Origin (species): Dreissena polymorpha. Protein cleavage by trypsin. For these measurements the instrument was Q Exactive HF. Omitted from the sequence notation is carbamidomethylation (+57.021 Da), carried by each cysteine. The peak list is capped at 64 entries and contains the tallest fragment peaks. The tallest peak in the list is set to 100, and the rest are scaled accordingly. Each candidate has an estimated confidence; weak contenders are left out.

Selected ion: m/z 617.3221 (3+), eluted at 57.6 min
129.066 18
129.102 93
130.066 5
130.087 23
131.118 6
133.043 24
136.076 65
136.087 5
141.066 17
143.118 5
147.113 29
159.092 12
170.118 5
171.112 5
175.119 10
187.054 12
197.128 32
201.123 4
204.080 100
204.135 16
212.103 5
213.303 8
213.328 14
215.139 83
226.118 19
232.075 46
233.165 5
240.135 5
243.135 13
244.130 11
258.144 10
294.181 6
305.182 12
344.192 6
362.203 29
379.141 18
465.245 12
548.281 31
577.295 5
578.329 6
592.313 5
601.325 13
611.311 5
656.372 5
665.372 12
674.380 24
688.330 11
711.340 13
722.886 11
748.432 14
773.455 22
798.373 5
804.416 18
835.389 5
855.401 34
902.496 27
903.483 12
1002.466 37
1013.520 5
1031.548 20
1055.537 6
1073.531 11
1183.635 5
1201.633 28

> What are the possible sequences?
  EIYDKGLEEVERIEK [near certain]

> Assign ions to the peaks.
y1 = 147.113; y5 = 674.380; y6 = 773.455; y7 = 902.496; y8 = 1031.548; y10 = 1201.633; y10²⁺ = 601.325; y11²⁺ = 665.372; y12²⁺ = 722.886; y13²⁺ = 804.416; b2 = 243.135; y1-H2O = 129.102; y1-NH3 = 130.087; y2-H2O = 258.144; y2-NH3²⁺ = 130.066; y5-H2O = 656.372; y8-H2O = 1013.520; y10-H2O = 1183.635; y10-H2O²⁺ = 592.313; b6-H2O = 688.330; a2 = 215.139; immonium Y = 136.076

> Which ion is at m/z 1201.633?
m/z 1201.633 is labelled y10, which refers to the last 10 residues (GLEEVERIEK), charge 1+.

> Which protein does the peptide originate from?
DUF885 domain-containing protein (DPMN_139419, A0A9D4G8J4), residues 849 to 863.

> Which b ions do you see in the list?
b2.

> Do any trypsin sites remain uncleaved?
2: after K5 and R12.